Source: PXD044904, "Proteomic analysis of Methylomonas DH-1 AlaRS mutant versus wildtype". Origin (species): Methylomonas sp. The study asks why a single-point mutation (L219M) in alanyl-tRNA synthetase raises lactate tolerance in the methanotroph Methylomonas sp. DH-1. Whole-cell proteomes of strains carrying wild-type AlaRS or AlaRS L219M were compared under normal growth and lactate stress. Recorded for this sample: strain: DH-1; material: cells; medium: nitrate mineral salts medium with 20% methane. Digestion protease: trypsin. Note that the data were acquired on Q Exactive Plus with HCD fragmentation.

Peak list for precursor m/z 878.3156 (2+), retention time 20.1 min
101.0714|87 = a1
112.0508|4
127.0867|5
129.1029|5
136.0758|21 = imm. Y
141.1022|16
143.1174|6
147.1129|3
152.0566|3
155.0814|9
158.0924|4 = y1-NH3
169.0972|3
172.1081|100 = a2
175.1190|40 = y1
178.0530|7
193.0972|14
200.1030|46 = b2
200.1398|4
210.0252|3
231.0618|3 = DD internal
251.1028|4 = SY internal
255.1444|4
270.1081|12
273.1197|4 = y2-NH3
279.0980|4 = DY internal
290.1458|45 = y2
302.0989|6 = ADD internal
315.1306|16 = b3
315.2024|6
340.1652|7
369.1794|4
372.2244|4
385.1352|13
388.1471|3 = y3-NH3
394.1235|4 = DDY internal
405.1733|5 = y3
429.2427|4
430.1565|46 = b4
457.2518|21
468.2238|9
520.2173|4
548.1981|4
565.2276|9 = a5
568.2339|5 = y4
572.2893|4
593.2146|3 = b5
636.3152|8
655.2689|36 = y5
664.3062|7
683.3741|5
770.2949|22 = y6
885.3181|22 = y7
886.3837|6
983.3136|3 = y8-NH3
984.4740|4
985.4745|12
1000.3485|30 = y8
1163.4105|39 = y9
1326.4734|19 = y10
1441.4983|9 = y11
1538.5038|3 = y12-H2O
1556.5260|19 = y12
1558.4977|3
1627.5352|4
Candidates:
1. [Carbamidomethyl]-AADDYYDDDSYDDR - 70%
2. other - 30%
Precursor neutral mass: 1754.617 Da